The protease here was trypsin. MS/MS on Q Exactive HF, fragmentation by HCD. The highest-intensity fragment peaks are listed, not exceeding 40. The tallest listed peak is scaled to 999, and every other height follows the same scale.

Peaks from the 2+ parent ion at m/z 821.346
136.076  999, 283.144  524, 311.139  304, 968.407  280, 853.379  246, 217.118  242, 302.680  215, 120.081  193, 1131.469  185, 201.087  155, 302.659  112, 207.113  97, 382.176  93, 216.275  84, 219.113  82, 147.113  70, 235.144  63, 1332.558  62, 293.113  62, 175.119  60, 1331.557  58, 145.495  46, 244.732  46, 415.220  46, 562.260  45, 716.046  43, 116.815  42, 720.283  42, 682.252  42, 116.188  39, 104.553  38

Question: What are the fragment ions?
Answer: 175.119 = y1 +R; 562.260 = y5; 853.379 = y8 +GAY; 968.407 = y9 +N(deam); 1131.469 = y10 +Y; 1331.557 = y12 +AE; 311.139 = b2 +YF; 382.176 = b3 +A; 283.144 = a2; 201.087 = int AE; 219.113 = int FA; 293.113 = int EY; 120.081 = F immonium; 136.076 = Y immonium; 1332.558 = y12+i

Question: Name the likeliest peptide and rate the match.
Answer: {"YFAEYN(deam)GAYNGSER": "very high, 99%"}

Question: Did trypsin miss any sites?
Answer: No missed sites.

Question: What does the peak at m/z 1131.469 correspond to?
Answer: It is y10 at m/z 1131.469: the last 10 residues (YNGAYNGSER), charge 1+.